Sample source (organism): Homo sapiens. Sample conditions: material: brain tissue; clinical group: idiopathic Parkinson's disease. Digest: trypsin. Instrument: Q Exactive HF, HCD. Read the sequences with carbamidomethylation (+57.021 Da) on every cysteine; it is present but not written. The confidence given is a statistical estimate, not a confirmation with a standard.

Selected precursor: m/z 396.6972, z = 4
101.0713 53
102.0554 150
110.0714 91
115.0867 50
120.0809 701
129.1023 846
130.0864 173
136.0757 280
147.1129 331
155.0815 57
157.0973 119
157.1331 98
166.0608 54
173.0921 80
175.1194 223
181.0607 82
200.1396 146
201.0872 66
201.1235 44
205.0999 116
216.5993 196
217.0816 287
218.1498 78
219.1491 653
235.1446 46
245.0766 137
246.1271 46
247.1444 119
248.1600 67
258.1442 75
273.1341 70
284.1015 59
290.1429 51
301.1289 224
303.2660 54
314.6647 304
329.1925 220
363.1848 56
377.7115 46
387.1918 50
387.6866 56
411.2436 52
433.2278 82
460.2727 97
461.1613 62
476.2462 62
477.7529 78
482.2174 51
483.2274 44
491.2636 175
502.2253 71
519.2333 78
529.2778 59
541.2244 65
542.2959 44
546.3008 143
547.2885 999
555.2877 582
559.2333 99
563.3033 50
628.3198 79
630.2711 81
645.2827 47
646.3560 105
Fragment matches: {"102.0554": "Imm-E", "175.1194": "y1", "258.1442": "b2", "329.1925": "y3", "377.7115": "y7++", "433.2278": "y8-H2O++", "477.7529": "y9++", "541.2244": "b5-H2O", "555.2877": "y5", "559.2333": "b5", "630.2711": "b6"}
Candidates, best first:
* KEDEGAAEAKPEPGR [0.99]
Modifications: none
Molecular formula: C65H106N20O26
Precursor mass error: +0.6 ppm
Share of listed intensity explained: 17%
Backbone bonds with an ion: 7 of 14
Order not fixed by the main ion series: K1-E2, D3-G5, A7-E8, A9-K10, P11-E12, P13-G14